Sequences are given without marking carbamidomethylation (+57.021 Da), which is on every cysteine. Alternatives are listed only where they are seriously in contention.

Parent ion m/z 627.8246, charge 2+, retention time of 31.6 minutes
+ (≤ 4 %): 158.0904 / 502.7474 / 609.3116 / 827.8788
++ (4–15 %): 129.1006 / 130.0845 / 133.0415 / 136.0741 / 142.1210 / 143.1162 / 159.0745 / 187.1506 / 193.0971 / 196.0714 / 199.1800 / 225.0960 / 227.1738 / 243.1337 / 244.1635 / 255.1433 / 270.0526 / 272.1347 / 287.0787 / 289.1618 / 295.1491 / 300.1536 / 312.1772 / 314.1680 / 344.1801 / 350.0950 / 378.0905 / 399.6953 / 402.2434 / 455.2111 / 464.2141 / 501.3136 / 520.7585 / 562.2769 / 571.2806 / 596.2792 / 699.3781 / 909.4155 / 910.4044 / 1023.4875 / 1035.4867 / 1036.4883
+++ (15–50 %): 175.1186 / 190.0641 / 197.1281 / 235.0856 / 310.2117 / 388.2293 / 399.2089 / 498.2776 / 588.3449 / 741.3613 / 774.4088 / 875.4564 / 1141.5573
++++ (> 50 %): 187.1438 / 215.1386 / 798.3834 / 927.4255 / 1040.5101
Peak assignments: y1 +R at 175.1186, y2 +H at 312.1772, y3 +S at 399.2089, y4 +V at 498.2776, y6 +DQ at 741.3613, y7 +G at 798.3834, y7++ at 399.6953, y8 +E at 927.4255, y8++ at 464.2141, y9 +L at 1040.5101, y9++ at 520.7585, y10 +T at 1141.5573, y10++ at 571.2806, b2 +IT at 215.1386, y1-NH3 at 158.0904, y2-NH3 at 295.1491, y5-NH3 at 609.3116, y8-H2O at 909.4155, y8-NH3 at 910.4044, y8-H2O++ at 455.2111, y9-NH3 at 1023.4875, y10-H2O++ at 562.2769, b2-H2O at 197.1281, b3-H2O at 310.2117, a2 at 187.1438, internal SH at 225.0960, internal LE at 243.1337, internal LEG at 300.1536, internal TLE at 344.1801
Proposed peptides:
1. ITLEGDQVSHR (0.99)
Modifications: none
Formula: C52H87N17O19
Calculated mass: 1253.6364 Da
Cleavages seen: 9 of 10
Protein match: Structural maintenance of chromosomes protein 3 (SMC3, Q9UQE7)
Organism: Homo sapiens
Order not shown by the fragments: D6-Q7

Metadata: The sample was taken from Homo sapiens. The sample: clinical group: histologically normal; time: adult; material: B cells; extract: SDS-PAGE gel protein fractionation; method: gel fractionation, LTQ Orbitrap Elite; fraction: 11. The spectra were recorded with HCD fragmentation.